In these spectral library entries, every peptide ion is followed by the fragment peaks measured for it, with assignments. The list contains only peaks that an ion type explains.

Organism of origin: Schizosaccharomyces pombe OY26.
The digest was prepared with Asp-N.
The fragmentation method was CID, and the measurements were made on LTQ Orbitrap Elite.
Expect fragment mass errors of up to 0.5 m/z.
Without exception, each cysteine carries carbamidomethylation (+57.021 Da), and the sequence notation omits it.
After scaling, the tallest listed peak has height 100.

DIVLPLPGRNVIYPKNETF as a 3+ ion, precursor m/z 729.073
(228.96, 3) = b_2
(328.14, 9) = b_3
(441.23, 5) = b_4
(588.01, 6) = b_11++
(644.50, 2) = b_12++
(735.33, 2) = y_6
(768.08, 11) = y_13++
(873.26, 100) = y_15++
(898.41, 4) = y_7
(929.82, 19) = y_16++
(979.31, 14) = y_17++
(1010.47, 3) = b_18++
Probability correct: 0.99